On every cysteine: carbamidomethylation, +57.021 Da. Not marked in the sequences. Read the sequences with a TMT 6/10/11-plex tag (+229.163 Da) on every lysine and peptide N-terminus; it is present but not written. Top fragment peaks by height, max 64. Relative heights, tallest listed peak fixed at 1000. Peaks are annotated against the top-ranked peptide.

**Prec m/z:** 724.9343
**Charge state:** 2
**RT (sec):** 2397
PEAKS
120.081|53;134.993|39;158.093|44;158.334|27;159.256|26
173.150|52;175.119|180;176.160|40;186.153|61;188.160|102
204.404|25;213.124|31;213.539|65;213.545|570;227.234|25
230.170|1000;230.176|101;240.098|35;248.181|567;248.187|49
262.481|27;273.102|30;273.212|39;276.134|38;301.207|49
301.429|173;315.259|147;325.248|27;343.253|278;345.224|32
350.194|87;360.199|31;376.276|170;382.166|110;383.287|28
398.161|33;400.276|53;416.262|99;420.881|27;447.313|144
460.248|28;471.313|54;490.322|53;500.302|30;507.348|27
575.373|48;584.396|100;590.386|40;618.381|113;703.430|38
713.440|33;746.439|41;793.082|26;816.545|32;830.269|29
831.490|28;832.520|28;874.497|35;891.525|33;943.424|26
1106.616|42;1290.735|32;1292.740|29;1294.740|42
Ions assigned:
230.170 → tag ion
343.253 → b1
376.276 → y1
315.259 → a1
447.313 → y2
618.381 → b3
120.081 → imm(F)
490.322 → b2
575.373 → y3
1106.616 → y7
746.439 → b4
590.386 → a3
703.430 → y4
874.497 → b5
831.490 → y5
Top candidate: LFQQQQAK
Confidence: very high
Modifications: only the fixed ones
Monoisotopic mass: 1447.8553 Da
Error: -0.9 ppm
Precursor neutral mass: 1447.854 Da

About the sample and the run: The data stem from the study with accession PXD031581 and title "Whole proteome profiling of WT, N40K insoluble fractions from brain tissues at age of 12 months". The sample material stems from Mus musculus. The sample: run type: fraction series; material: hippocampus; time: 12 months of age; extract: RIPA-insoluble fraction (8 M urea, 2% SDS); tmt mix: wild type and N40K transgenic; fraction: 28. The sample was digested using trypsin. Instrument: Q Exactive HF, HCD.